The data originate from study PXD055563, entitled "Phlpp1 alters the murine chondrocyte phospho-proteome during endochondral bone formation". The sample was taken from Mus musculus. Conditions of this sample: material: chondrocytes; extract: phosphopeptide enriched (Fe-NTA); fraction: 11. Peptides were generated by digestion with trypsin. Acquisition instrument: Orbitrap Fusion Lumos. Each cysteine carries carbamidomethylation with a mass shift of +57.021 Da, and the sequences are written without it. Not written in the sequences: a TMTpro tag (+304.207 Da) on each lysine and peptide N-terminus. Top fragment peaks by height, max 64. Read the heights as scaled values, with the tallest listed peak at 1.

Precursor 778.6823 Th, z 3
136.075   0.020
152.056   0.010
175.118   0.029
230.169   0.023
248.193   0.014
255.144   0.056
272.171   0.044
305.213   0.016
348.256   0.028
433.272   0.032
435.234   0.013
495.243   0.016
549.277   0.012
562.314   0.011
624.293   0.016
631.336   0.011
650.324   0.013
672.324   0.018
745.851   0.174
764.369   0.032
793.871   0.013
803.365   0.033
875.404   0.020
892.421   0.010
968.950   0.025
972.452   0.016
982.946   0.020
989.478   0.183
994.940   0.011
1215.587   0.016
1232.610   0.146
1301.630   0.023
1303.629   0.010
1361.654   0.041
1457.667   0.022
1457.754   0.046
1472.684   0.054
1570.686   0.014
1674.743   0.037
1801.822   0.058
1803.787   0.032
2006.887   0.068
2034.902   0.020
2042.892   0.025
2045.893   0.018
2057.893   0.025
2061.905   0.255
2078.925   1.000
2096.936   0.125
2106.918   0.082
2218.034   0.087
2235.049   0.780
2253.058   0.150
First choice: QES[Phospho]DEESRPQNTNYPR - 99%
Precursor mass error: +0.2 ppm | Share of listed intensity explained: 29% | Species: Mus musculus | Precursor neutral mass: 2333.025 Da | Order not shown by the fragments: S7-R8
Peak assignments: 136.075 immonium Y, 175.118 y1, 255.144 y2-NH3, 272.171 y2, 305.213 whole tag, 433.272 b1, 435.234 y3, 495.243 y8++, 549.277 y4, 562.314 b2, 624.293 b8-H3PO4++, 631.336 b3-H3PO4, 650.324 y5, 672.324 y11-H2O++, 745.851 y12++, 764.369 y6, 793.871 b11-H3PO4++, 803.365 y13++, 875.404 b5-H3PO4, 892.421 y7, 972.452 y8-NH3, 982.946 b14-H3PO4++, 989.478 y8, 1215.587 y10-NH3, 1232.610 y10, 1361.654 y11, 1472.684 b10-H3PO4, 1674.743 y14-H3PO4, 1801.822 b13-H3PO4, 1803.787 y15-H3PO4